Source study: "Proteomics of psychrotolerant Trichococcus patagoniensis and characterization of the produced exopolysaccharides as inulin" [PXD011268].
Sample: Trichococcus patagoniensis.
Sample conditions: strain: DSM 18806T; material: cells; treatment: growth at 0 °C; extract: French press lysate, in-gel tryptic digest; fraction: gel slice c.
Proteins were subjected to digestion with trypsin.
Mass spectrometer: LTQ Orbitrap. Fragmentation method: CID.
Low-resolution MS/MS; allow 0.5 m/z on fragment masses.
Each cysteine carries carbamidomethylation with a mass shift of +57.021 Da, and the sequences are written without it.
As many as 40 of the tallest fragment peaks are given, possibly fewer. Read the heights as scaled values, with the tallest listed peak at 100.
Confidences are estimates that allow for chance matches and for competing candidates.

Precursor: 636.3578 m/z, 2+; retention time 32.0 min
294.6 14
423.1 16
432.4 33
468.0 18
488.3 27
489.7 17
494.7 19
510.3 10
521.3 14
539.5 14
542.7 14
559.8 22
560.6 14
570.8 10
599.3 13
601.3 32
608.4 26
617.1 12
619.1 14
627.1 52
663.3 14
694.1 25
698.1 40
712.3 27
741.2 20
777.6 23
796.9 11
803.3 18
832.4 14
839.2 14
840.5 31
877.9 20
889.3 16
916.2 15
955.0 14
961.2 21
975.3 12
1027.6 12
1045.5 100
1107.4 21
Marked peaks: {"y(4)": 432.4, "y(9)": 889.3, "y(10)^2+ +V": 494.7, "y(11) +G": 1045.5, "b(6)": 599.3, "b(7) +L": 712.3, "b(9) +GA": 840.5, "p-H2O^2+": 627.1}
Peptide: IIGVESLGAPGMK (prob. 99%)
Matched intensity: 34% | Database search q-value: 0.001 | Source protein: L-threonine dehydratase (ilvA, A0A2T5IKX1) | Residues: 209-221 | Taxon: Trichococcus patagoniensis | Precursor neutral mass: 1270.701 Da